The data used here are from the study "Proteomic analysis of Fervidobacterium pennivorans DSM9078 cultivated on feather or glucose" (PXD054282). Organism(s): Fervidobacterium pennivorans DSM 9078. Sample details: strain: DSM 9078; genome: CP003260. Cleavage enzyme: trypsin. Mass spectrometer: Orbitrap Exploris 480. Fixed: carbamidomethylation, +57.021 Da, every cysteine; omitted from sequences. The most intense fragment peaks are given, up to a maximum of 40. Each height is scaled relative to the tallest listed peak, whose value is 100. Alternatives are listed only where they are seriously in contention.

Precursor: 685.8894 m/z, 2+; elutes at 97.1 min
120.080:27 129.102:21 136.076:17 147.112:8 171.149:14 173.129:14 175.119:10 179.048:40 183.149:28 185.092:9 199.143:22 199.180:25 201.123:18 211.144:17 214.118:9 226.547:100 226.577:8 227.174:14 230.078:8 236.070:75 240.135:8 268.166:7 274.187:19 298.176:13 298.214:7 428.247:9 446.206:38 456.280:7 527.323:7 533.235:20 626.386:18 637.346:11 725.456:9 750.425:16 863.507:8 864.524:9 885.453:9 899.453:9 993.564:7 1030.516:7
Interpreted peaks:
* 179.048 = y1+
* 236.070 = y2+
* 446.206 = y4+
* 533.235 = y5+
* 199.143 = b2+
* 298.214 = b3+
* 456.280 = b5+
* 626.386 = b7+
* 725.456 = b8+
* 171.149 = a2+
* 268.166 = internal-PIG
* 298.176 = internal-ISP
Proposed peptide: VVVTGIGVISPIGC (99%)
Theoretical neutral mass: 1369.7639 Da
Precursor mass error: +0.2 ppm
Bonds covered: 9 of 13
Source protein: 3-oxoacyl-[acyl-carrier-protein] synthase 2 (Ferpe_0891, H9UBW0)
Observed mass: 1369.764 Da
Peptide ends: one end was not made by the enzyme
Stretches of unproven order: T4-G5, I6-G7, P11-I12